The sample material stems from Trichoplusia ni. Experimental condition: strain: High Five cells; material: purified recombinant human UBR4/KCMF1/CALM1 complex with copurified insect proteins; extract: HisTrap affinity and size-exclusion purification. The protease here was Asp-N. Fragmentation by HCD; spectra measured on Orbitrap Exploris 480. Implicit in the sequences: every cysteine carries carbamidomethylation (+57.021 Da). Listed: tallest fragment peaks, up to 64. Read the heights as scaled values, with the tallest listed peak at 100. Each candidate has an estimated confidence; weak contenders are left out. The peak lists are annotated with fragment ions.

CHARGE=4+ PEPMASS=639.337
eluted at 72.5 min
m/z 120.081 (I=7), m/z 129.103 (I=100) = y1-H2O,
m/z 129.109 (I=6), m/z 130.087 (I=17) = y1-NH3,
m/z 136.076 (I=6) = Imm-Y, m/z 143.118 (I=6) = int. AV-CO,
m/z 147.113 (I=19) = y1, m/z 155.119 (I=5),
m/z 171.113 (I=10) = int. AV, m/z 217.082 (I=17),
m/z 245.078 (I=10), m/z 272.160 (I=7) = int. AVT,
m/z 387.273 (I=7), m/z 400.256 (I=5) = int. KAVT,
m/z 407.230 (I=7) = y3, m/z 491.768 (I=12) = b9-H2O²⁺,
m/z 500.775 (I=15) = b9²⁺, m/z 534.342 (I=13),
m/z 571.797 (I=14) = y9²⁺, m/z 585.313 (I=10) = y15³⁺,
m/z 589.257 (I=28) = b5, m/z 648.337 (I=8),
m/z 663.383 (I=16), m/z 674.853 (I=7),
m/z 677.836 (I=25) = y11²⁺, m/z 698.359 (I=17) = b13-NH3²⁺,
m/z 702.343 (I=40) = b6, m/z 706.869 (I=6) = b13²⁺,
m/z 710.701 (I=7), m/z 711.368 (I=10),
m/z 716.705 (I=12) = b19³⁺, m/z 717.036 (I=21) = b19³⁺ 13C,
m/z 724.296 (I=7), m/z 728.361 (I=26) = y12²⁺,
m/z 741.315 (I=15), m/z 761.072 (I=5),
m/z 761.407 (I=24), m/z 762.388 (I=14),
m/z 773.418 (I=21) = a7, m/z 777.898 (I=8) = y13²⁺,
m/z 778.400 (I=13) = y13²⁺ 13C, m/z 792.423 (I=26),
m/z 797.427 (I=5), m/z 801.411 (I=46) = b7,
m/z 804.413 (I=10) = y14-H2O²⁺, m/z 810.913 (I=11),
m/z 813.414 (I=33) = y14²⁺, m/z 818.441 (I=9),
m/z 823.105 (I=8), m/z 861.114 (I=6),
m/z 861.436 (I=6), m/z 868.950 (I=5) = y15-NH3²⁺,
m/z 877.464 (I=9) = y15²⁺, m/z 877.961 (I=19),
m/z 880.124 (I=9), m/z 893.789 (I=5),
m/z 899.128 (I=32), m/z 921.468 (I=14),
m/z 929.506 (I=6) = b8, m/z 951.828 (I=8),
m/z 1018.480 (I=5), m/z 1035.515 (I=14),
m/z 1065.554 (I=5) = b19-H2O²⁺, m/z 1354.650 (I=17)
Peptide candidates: {"DRSTELVKAVTPDYERISSPYK": "90%"}
Intensity explained: 60%; Taxon: Trichoplusia ni; Order not shown by the fragments: D1-E5, P12-D13, Y14-S19, P20-Y21